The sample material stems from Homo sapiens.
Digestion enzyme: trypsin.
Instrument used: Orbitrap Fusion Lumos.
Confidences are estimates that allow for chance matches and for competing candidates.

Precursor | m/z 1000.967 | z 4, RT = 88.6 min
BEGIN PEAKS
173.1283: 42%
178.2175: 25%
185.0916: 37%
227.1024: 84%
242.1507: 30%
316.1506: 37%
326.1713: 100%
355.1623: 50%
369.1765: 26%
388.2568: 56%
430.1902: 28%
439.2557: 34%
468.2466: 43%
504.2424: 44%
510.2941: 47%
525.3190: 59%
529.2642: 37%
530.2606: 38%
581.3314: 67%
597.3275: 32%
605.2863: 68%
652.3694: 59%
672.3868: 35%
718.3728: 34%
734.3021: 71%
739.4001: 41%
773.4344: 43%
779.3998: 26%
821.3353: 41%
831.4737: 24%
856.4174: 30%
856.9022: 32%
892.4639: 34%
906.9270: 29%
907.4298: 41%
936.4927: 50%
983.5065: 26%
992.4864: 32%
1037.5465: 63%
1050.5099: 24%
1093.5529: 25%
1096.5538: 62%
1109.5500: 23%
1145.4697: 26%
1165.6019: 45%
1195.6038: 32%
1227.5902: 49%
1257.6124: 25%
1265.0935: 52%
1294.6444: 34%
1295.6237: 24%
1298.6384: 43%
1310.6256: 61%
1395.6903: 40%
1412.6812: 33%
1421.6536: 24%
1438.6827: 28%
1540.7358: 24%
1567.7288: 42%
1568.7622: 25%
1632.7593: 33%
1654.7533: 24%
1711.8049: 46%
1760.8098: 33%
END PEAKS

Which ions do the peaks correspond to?
- internal GAL, 242.1507
- internal PEV, 326.1713
- internal PEQ, 355.1623
- b4, 369.1765
- y4, 388.2568
- internal PEVL, 439.2557
- b5, 468.2466
- y13 3+, 504.2424
- internal PEVLA, 510.2941
- y5, 525.3190
- internal PSSSAV, 529.2642
- b6, 581.3314
- internal PEVLAS, 597.3275
- b7, 652.3694
- y6, 672.3868
- internal PEQYTD, 734.3021
- b8, 739.4001
- y7, 773.4344
- y17 2+, 906.9270
- y17 2+ 13C, 907.4298
- y8, 936.4927
- y9, 1037.5465
- y20 2+, 1050.5099
- b11, 1093.5529
- y10, 1165.6019
- y25 2+, 1265.0935
- y11, 1294.6444
- y38 3+, 1310.6256
- y12, 1395.6903
- y14, 1567.7288
- y15, 1654.7533
- y16, 1711.8049

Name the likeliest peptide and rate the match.
AAPEVLASPEQYTDPSSSAVSTTGSGDTEQTYTFHGALK [confident]
Likely also present: TVDFTQDSNYLLTGGQDK/2 at m/z 1001.47, with b3 316.1506, y6 605.2863, y7 718.3728, y11 1195.6038, y13 1438.6827